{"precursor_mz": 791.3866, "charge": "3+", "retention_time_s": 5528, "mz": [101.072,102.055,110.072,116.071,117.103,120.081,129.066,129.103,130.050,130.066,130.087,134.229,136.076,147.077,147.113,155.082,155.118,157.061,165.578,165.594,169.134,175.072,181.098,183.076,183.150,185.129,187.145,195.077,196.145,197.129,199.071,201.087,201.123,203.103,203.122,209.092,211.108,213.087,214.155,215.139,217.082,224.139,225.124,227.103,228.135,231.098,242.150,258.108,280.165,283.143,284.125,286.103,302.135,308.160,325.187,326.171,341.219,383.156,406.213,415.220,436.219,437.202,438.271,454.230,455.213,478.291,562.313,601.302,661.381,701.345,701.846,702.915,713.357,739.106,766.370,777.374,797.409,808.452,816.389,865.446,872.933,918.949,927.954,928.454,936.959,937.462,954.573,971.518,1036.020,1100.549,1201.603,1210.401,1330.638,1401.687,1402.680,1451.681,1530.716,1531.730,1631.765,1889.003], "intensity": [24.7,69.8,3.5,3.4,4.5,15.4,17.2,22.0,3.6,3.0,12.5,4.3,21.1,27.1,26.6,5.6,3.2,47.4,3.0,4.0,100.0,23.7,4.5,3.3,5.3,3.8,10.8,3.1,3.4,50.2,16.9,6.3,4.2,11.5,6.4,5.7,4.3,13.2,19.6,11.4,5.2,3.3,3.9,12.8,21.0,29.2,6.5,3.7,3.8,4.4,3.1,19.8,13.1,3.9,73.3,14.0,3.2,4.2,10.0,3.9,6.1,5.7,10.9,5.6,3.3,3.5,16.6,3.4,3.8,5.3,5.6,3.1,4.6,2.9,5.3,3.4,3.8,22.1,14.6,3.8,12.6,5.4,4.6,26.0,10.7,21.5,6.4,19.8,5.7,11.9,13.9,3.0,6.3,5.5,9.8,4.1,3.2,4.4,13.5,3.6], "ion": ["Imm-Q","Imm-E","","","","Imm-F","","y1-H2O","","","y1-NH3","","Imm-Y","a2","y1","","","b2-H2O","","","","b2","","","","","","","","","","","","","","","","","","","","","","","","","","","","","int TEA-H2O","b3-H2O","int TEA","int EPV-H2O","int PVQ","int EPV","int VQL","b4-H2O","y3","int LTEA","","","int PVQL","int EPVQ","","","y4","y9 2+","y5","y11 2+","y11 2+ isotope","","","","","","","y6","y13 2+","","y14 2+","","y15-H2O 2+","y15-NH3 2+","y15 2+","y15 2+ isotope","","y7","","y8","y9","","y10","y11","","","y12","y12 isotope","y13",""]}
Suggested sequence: SSEPVQLTEAETEYFVRC(+57.02)VK
Confidence: firm
Modifications: carbamidomethylation on C18
Precursor error: +0.6 ppm
Intensity explained: 57%
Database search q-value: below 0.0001
From protein: Coatomer subunit gamma-2 (Copg2, Q9QXK3)
Protein's organism: Mus musculus
Residues whose order the peaks leave open: E3-V5, C18-V19

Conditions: Sample from Mus musculus. The sample: fraction: SAX fraction pH 3. The protease here was trypsin. How were the ions fragmented? By HCD.